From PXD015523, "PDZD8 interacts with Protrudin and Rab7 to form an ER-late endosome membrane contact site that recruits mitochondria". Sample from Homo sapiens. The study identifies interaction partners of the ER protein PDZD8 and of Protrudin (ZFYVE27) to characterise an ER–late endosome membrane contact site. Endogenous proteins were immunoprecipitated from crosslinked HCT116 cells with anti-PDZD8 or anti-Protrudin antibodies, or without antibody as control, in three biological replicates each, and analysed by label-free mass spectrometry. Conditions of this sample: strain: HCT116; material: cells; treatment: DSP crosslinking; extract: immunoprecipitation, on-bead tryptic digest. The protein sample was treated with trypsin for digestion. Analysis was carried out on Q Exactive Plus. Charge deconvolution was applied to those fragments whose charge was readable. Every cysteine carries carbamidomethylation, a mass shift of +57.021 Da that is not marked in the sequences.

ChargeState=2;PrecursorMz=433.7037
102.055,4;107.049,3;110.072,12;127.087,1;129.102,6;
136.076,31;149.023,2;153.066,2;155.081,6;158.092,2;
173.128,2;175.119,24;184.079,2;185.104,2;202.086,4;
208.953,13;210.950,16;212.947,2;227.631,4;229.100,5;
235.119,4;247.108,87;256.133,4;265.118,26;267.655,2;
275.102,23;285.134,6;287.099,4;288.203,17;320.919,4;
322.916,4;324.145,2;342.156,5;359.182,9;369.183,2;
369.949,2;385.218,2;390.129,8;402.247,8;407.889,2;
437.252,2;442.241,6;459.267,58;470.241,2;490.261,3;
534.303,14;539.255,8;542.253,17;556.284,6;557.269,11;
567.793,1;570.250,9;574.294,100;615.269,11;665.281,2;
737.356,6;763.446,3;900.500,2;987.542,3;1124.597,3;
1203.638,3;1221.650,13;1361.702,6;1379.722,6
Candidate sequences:
#1 EYDGNIR (confidence 99%)
Elemental formula: C36H55N11O14
Mass error: -0.2 ppm
Share of listed intensity explained: 51%
Cleavages seen: 6 of 6
Protein match: Dual E2 ubiquitin-conjugating enzyme/E3 ubiquitin-protein ligase BIRC6 (BIRC6, Q9NR09)
Organism: Homo sapiens
Precursor neutral mass: 865.393 Da
Fragment ions:
102.055  a1
136.076  immonium Y
158.092  y1-NH3
175.119  y1
265.118  a2
275.102  b2-H2O
287.099  internal DGN
288.203  y2
369.183  y6^2
385.218  y3-NH3
390.129  b3-H2O
402.247  y3
442.241  y4-NH3
459.267  y4
556.284  y5-H2O
557.269  y5-NH3
574.294  y5
737.356  y6